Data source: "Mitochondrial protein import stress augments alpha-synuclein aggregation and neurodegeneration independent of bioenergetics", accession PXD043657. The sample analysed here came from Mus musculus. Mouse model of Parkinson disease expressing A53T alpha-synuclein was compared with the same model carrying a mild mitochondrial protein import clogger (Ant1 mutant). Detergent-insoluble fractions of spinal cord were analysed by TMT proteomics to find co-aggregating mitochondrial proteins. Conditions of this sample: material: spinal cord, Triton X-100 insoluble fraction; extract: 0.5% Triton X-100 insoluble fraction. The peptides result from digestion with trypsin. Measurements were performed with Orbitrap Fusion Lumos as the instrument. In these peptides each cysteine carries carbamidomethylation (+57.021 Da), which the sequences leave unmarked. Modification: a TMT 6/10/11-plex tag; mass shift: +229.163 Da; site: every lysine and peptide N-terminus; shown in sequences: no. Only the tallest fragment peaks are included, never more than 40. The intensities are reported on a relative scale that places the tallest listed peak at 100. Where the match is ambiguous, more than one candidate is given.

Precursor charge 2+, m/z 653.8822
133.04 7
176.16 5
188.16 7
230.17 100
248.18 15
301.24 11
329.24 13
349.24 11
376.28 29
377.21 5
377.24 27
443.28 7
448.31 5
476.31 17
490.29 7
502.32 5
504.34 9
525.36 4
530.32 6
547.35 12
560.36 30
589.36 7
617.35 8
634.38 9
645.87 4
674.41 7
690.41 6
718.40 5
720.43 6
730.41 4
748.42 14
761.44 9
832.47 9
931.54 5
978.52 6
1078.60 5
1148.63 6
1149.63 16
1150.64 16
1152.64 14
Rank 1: VNSSWQK
Match probability: 0.99
Also possible: none
Calculated mass: 1305.7447 Da
Intensity explained: 42%
Bond coverage: 6 of 6
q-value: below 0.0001
Protein: Pyridoxal phosphate homeostasis protein (Plpbp, Q9Z2Y8)
Residues: 126-132
Organism: Mus musculus
Precursor neutral mass: 1305.750 Da
Residues whose order the peaks leave open: none
Assignments:
  230.17 cleaved tag
  301.24 a1
  329.24 b1
  376.28 y1
  443.28 b2
  502.32 a3
  504.34 y2
  530.32 b3
  589.36 a4
  617.35 b4
  690.41 y3
  978.52 y6
Probable second peptide in the scan: FVASNPSK, charge 2, m/z 654.39; its peaks: b2 476.31, b3 547.35, y3 560.36, b4 634.38, y4 674.41, b5 748.42, y5 761.44, y6 832.47, y7 931.54